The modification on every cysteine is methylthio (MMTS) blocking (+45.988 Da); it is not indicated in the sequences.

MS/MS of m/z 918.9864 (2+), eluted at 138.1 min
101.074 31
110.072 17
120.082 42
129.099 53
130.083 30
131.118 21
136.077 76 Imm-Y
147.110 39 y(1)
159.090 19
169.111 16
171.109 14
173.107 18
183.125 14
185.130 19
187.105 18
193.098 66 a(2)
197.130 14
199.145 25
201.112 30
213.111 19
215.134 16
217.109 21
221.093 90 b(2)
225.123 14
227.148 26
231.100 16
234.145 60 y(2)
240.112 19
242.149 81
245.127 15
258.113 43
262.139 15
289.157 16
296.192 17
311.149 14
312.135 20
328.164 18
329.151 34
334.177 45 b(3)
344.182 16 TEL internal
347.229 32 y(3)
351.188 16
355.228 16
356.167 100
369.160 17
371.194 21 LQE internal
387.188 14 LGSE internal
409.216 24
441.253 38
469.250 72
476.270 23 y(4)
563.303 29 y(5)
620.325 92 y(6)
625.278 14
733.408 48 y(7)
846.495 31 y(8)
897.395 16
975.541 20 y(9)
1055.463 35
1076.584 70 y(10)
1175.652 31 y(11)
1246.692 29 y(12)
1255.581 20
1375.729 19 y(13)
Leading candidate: GYLQEAVTELLGSEISK
Estimated confidence: confident
Modifications: none; Formula: C81H133N19O29; Theoretical neutral mass: 1835.9517 Da; Matched intensity: 42%; Bonds covered: 15 of 16; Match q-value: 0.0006; Residues the ladder does not order: G1-Y2

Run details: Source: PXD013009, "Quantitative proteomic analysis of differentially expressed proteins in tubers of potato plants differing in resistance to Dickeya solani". Organism of origin: Solanum tuberosum. Conditions of this sample: material: tuber tissue. Proteins were cut into peptides with trypsin. Tandem mass spectra were obtained on Q Exactive.